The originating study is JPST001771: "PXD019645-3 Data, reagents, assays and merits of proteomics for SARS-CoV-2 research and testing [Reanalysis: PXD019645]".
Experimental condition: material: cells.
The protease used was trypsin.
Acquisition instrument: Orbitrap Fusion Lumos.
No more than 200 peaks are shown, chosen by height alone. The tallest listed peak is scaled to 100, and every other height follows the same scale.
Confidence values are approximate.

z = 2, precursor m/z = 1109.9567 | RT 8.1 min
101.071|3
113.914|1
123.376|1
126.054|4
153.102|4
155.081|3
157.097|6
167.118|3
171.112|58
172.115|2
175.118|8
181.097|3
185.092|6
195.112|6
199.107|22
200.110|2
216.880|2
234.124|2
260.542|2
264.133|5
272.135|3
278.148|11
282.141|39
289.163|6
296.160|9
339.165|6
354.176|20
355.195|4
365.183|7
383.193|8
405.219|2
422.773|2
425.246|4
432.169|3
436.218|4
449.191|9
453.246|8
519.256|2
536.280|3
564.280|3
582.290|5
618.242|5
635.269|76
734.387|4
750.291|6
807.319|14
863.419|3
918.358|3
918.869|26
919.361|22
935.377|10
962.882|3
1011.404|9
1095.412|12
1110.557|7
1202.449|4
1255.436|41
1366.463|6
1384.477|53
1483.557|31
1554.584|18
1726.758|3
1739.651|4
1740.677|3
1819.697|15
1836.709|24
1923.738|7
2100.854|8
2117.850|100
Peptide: TPPSPGQAVEC[Carbamidomethyl]C[Carbamidomethyl]QGDWC[Carbamidomethyl]NR 99%
Mods: carbamidomethylation on C11, carbamidomethylation on C12 and carbamidomethylation on C17 | Formula: C89H135N29O32S3 | Matched intensity: 83% | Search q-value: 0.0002 | Neutral mass: 2217.899 Da
Fragment ions:
- y1, 175.118
- y2, 289.163
- y3, 449.191
- y4, 635.269
- y5, 750.291
- y6, 807.319
- y7, 935.377
- y8, 1095.412
- y9, 1255.436
- y10, 1384.477
- y11, 1483.557
- y12, 1554.584
- y14, 1739.651
- y15, 1836.709
- y15²⁺, 918.869
- y16, 1923.738
- y18, 2117.850
- b2, 199.107
- b3, 296.160
- b4, 383.193
- y2-NH3, 272.135
- y3-NH3, 432.169
- y4-NH3, 618.242
- y7-NH3, 918.358
- y10-H2O, 1366.463
- y15-NH3, 1819.697
- b2-H2O, 181.097
- b3-H2O, 278.148
- b4-H2O, 365.183
- b6-H2O, 519.256
- a2, 171.112
- a4, 355.195
- internal-PG, 155.081
- internal-PS-CO, 157.097
- internal-PP-CO, 167.118
- internal-PS, 185.092
- internal-PP, 195.112
- internal-PSPG, 339.165
- internal-PGQA, 354.176
- internal-PPSPG, 436.218
- internal-PGQAV, 453.246
- internal-PPSPGQ, 564.280
- internal-PGQAVE, 582.290
- immonium Q, 101.071
- a2 iso1, 172.115
- b2 iso1, 200.110